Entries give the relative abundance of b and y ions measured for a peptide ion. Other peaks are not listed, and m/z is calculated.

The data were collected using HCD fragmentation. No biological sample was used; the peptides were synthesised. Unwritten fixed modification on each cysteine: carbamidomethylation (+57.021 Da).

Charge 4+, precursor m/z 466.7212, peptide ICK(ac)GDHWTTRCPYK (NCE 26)
m/z 147.11, Int. 6 [y(1)]
m/z 274.12, Int. 4 [b(2)]
m/z 377.17, Int. 1 [b(6)++]
m/z 407.23, Int. 1 [y(3)]
m/z 416.87, Int. 3 [y(9)+++]
m/z 463.23, Int. 4 [y(7)++]
m/z 474.22, Int. 5 [y(11)+++]
m/z 486.55, Int. 2 [b(11)+++]
m/z 530.92, Int. 38 [y(12)+++]
m/z 556.27, Int. 9 [y(8)++]
m/z 573.26, Int. 2 [b(13)+++]
m/z 584.26, Int. 100 [y(13)+++]
m/z 616.28, Int. 1 [b(5)]
m/z 624.80, Int. 8 [y(9)++]
m/z 682.31, Int. 2 [y(10)++]
m/z 710.82, Int. 19 [y(11)++]
m/z 795.88, Int. 3 [y(12)++]
m/z 824.41, Int. 1 [y(6)]
m/z 925.46, Int. 3 [y(7)]

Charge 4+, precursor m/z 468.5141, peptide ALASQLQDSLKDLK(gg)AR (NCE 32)
m/z 175.12, Int. 12 [y(1)]
m/z 185.13, Int. 62 [b(2)]
m/z 246.16, Int. 22 [y(2)]
m/z 256.17, Int. 18 [b(3)]
m/z 301.19, Int. 4 [y(4)++]
m/z 343.20, Int. 10 [b(4)]
m/z 422.75, Int. 34 [y(6)++]
m/z 471.26, Int. 21 [b(5)]
m/z 479.30, Int. 16 [y(7)++]
m/z 488.29, Int. 25 [y(3)]
m/z 522.81, Int. 41 [y(8)++]
m/z 580.33, Int. 95 [y(9)++]
m/z 584.34, Int. 9 [b(6)]
m/z 601.38, Int. 38 [y(4)]
m/z 635.84, Int. 89 [b(12)++]
m/z 644.35, Int. 52 [y(10)++]
m/z 700.90, Int. 90 [y(11)++]
m/z 716.40, Int. 100 [y(5)]
m/z 764.93, Int. 17 [y(12)++]
m/z 808.44, Int. 14 [y(13)++]
m/z 844.50, Int. 49 [y(6)]
m/z 957.58, Int. 6 [y(7)]
m/z 1044.62, Int. 14 [y(8)]
m/z 1159.64, Int. 17 [y(9)]
m/z 1287.70, Int. 6 [y(10)]

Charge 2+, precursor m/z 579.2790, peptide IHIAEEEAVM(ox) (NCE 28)
m/z 166.05, Int. 100 [y(1)]
m/z 251.15, Int. 10 [b(2)]
m/z 265.12, Int. 34 [y(2)]
m/z 336.16, Int. 5 [y(3)]
m/z 364.23, Int. 8 [b(3)]
m/z 411.70, Int. 4 [b(7)++]
m/z 435.27, Int. 5 [b(4)]
m/z 447.22, Int. 7 [b(8)++]
m/z 465.20, Int. 1 [y(4)]
m/z 564.31, Int. 7 [b(5)]
m/z 693.36, Int. 9 [b(6)]
m/z 822.40, Int. 21 [b(7)]
m/z 893.44, Int. 62 [b(8)]
m/z 992.50, Int. 45 [b(9)]

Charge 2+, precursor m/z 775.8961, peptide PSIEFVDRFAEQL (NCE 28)
m/z 132.10, Int. 6 [y(1)]
m/z 185.09, Int. 82 [b(2)]
m/z 260.16, Int. 45 [y(2)]
m/z 298.18, Int. 35 [b(3)]
m/z 389.20, Int. 12 [y(3)]
m/z 427.22, Int. 76 [b(4)]
m/z 460.24, Int. 6 [y(4)]
m/z 472.75, Int. 6 [b(8)++]
m/z 546.28, Int. 18 [b(9)++]
m/z 574.29, Int. 29 [b(5)]
m/z 581.80, Int. 14 [b(10)++]
m/z 607.31, Int. 6 [y(5)]
m/z 646.32, Int. 49 [b(11)++]
m/z 673.36, Int. 10 [b(6)]
m/z 710.35, Int. 100 [b(12)++]
m/z 763.41, Int. 25 [y(6)]
m/z 788.38, Int. 10 [b(7)]
m/z 878.44, Int. 51 [y(7)]
m/z 944.48, Int. 18 [b(8)]
m/z 977.51, Int. 61 [y(8)]
m/z 1091.55, Int. 16 [b(9)]
m/z 1124.57, Int. 76 [y(9)]
m/z 1162.59, Int. 37 [b(10)]
m/z 1253.62, Int. 73 [y(10)]
m/z 1291.63, Int. 71 [b(11)]
m/z 1366.70, Int. 31 [y(11)]
m/z 1419.69, Int. 6 [b(12)]
m/z 1453.73, Int. 33 [y(12)]

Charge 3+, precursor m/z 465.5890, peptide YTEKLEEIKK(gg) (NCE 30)
m/z 261.16, Int. 47 [y(1)]
m/z 265.12, Int. 42 [b(2)]
m/z 389.25, Int. 43 [y(2)]
m/z 501.30, Int. 37 [y(7)++]
m/z 502.33, Int. 23 [y(3)]
m/z 522.26, Int. 9 [b(4)]
m/z 565.82, Int. 43 [y(8)++]
m/z 616.35, Int. 100 [y(9)++]
m/z 631.38, Int. 28 [y(4)]
m/z 635.34, Int. 14 [b(5)]
m/z 760.42, Int. 44 [y(5)]
m/z 764.38, Int. 18 [b(6)]
m/z 873.50, Int. 54 [y(6)]
m/z 893.43, Int. 22 [b(7)]
m/z 1006.51, Int. 20 [b(8)]

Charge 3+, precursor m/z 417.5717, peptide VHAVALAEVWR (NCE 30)
m/z 175.12, Int. 37 [y(1)]
m/z 230.64, Int. 6 [y(3)++]
m/z 237.13, Int. 28 [b(2)]
m/z 308.17, Int. 41 [b(3)]
m/z 361.20, Int. 94 [y(2)]
m/z 407.24, Int. 27 [b(4)]
m/z 460.27, Int. 86 [y(3)]
m/z 478.28, Int. 100 [b(5)]
m/z 589.31, Int. 92 [y(4)]
m/z 591.36, Int. 50 [b(6)]
m/z 660.35, Int. 71 [y(5)]
m/z 662.40, Int. 15 [b(7)]
m/z 773.43, Int. 3 [y(6)]
m/z 791.44, Int. 7 [b(8)]

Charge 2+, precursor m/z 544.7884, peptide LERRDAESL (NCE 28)
m/z 132.10, Int. 3 [y(1)]
m/z 219.13, Int. 9 [y(2)]
m/z 243.13, Int. 1 [b(2)]
m/z 335.69, Int. 24 [b(5)++]
m/z 371.20, Int. 2 [b(6)++]
m/z 423.73, Int. 49 [y(7)++]
m/z 435.73, Int. 19 [b(7)++]
m/z 479.24, Int. 8 [b(8)++]
m/z 488.25, Int. 100 [y(8)++]
m/z 555.34, Int. 1 [b(4)]
m/z 670.36, Int. 2 [b(5)]
m/z 690.34, Int. 1 [y(6)]

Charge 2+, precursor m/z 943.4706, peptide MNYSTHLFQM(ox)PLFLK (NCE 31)
m/z 147.11, Int. 66 [y(1)]
m/z 246.09, Int. 94 [b(2)]
m/z 260.20, Int. 70 [y(2)]
m/z 407.27, Int. 70 [y(3)]
m/z 409.15, Int. 26 [b(3)]
m/z 617.40, Int. 99 [y(5)]
m/z 635.27, Int. 100 [b(10)++]
m/z 683.80, Int. 24 [b(11)++]
m/z 734.29, Int. 56 [b(6)]
m/z 847.38, Int. 75 [b(7)]
m/z 994.45, Int. 69 [b(8)]
m/z 1039.56, Int. 32 [y(8)]
m/z 1122.50, Int. 81 [b(9)]
m/z 1269.54, Int. 89 [b(10)]
m/z 1289.71, Int. 21 [y(10)]
m/z 1479.68, Int. 25 [b(12)]